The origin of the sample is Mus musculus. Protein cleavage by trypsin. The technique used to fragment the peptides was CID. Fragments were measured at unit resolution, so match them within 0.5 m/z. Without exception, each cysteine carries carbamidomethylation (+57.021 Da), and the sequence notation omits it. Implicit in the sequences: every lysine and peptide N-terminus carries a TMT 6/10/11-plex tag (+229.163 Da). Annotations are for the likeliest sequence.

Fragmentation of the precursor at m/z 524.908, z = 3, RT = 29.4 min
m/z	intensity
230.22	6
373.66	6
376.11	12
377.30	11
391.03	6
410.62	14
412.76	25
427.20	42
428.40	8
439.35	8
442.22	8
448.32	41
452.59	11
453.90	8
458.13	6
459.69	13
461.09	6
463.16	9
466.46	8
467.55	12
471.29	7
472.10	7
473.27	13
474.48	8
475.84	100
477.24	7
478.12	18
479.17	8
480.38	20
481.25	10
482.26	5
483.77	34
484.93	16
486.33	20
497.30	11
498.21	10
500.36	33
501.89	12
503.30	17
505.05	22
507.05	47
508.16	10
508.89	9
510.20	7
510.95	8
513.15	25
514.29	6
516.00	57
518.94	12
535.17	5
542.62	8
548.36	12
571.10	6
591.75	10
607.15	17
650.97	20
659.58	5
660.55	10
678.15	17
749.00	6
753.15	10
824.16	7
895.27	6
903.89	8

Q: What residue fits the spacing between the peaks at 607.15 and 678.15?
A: The gap comes to 71.00. The residue that fits is alanine (A), residue mass 71.04.

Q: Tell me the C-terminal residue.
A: The residue is arginine (R).

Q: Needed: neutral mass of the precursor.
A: It is 1571.702 Da, since (m/z − 1.00728) × 3 gives that value.

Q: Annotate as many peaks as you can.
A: y_3 +TDR 391.03, y_4 +S 478.12, y_5 +E 607.15, y_6 +A 678.15, y_8 2+ +AA 410.62, b_2 +S[Phospho]L 510.20, b_5 +DGA 753.15, b_6 +A 824.16, b_6 2+ 412.76, b_7 +A 895.27, b_7 2+ 448.32, b_8 2+ +A 483.77, b_9 2+ +E 548.36, b_10 2+ +S 591.75, y_4-NH3 461.09, b_7-H2O 2+ 439.35, b_10-H3PO4 2+ 542.62, b_12-H3PO4 2+ 650.97, prec-H2O 3+ 518.94

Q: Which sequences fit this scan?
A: {"S[Phospho]LDGAAAAESTDR": "99%"}

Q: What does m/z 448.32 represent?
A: m/z 448.32 represents b_7 2+, namely the first 7 residues (SLDGAAA), charge 2+.